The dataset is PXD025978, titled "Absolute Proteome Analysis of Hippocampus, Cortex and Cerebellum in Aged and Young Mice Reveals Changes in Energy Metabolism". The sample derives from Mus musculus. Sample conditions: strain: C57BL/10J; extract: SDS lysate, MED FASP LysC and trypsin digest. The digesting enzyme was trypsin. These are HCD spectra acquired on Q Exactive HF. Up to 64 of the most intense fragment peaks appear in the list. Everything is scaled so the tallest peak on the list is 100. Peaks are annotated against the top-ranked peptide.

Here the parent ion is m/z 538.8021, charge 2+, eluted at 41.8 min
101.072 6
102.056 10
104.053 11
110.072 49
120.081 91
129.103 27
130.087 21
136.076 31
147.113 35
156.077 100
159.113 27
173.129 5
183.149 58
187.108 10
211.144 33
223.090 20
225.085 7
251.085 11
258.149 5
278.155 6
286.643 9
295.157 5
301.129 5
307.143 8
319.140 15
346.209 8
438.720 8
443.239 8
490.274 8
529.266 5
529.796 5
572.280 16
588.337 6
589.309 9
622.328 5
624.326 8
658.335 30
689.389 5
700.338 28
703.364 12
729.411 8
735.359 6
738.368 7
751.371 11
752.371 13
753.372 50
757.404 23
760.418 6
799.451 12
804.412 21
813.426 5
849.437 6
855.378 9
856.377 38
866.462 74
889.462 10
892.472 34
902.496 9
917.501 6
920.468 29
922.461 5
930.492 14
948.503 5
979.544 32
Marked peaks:
y7+ 866.462
a2+ 183.149
y6+ 753.372
y1+ 147.113
b2+ 211.144
y8+ 979.544
y1-H2O+ 129.103
y1-NH3+ 130.087
b8+ 930.492
b7+ 799.451
imm M 104.053
a8+ 902.496
y8++ 490.274
y2+ 278.155
y6-H2O+ 735.359
y7-NH3+ 849.437
parent-H2O++ 529.796
Top candidate: PLISRTMMK, probability 99%
Formula: C46H85N13O12S2
Calculated mass: 1075.5882 Da
Precursor mass error: +1.3 ppm
Intensity explained: 34%
Bonds covered: 5 of 8
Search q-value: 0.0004
Residues the ladder does not order: S4-M7